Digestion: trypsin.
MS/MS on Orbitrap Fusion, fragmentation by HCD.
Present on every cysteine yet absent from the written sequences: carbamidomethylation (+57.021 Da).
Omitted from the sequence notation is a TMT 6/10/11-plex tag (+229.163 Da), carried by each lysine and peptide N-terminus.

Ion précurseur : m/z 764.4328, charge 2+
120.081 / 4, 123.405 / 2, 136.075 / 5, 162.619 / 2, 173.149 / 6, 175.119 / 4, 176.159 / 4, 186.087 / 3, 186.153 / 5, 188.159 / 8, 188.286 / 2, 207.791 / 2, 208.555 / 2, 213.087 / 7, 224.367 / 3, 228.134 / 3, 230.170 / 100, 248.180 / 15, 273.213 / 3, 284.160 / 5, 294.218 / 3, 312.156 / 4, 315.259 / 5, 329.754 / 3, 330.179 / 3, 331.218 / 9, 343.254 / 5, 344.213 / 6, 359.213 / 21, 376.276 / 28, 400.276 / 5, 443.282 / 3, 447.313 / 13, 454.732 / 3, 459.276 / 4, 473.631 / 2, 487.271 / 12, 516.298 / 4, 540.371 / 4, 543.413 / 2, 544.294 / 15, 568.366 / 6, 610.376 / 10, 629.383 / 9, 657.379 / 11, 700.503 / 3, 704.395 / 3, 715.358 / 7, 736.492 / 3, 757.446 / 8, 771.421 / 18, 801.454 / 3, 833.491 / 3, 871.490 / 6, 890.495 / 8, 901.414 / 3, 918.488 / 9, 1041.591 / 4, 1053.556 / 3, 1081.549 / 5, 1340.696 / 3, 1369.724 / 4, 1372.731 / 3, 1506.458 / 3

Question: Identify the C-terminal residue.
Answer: Lysine, i.e. K.

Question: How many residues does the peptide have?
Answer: Residues: 9.

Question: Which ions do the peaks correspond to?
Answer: 120.081 immonium F, 136.075 immonium Y, 230.170 whole tag, 331.218 a1, 359.213 b1, 376.276 y1, 447.313 y2, 459.276 a2, 487.271 b2, 516.298 a3, 544.294 b3, 610.376 y3, 629.383 a4, 657.379 b4, 757.446 y4, 771.421 b5, 871.490 y5, 890.495 a6, 918.488 b6, 1041.591 y7, 1053.556 a7, 1081.549 b7

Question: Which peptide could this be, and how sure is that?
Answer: EQGLNFYAK, 0.99

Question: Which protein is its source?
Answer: Opioid growth factor receptor-like protein 1 (Ogfrl1, Q4KLH3), residues 167 to 175.